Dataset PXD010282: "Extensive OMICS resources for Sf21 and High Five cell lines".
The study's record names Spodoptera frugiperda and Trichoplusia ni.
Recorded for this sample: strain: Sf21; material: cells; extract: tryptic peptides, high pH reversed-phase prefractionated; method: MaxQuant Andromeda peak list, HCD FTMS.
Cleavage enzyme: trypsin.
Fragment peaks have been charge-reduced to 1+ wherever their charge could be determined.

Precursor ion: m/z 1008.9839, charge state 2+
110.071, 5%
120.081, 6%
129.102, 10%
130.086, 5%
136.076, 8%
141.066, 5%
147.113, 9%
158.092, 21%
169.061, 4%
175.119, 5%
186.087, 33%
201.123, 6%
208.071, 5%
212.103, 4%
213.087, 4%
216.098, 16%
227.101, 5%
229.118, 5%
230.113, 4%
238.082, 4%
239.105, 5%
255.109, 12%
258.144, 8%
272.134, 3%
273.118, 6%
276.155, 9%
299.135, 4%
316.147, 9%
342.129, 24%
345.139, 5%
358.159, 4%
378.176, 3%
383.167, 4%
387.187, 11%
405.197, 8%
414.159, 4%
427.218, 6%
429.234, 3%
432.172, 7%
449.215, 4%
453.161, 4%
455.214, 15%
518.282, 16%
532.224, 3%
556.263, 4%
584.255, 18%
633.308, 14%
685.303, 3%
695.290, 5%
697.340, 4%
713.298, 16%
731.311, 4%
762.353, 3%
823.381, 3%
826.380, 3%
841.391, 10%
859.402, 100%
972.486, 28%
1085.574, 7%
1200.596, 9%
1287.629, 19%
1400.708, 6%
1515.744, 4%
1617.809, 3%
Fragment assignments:
129.10 → y(1)-H2O
130.09 → y(1)-NH3
147.11 → y(1)
158.09 → a(2)
169.06 → b(2)-NH3
186.09 → b(2)
201.12 → internal LS
212.10 → internal QT-H2O
216.10 → internal SQ
227.10 → internal PE
229.12 → internal DL
230.11 → internal QT
255.11 → b(3)-H2O
258.14 → y(2)-H2O
273.12 → b(3)
276.16 → y(2)
342.13 → internal PED
345.14 → internal QTD
358.16 → internal EDL
383.17 → b(4)-H2O
387.19 → y(3)-H2O
405.20 → y(3)
429.23 → internal LSDI
432.17 → internal SQTD
455.21 → internal LPED
518.28 → y(4)
584.26 → internal PEDLE
633.31 → y(5)
713.30 → internal PEDLEE
762.35 → y(6)
841.39 → y(7)-H2O
859.40 → y(7)
972.49 → y(8)
1085.57 → y(9)
1200.60 → y(10)
1287.63 → y(11)
1400.71 → y(12)
1515.74 → y(13)
Peptide call: NASQTDLSDILPEDLEEK (confident)
Modified residues: none; Share of listed intensity explained: 81%; Bonds covered: 15 of 17; Specificity: one end was not made by the enzyme; Residues whose order the peaks leave open: N1-A2, Q4-T5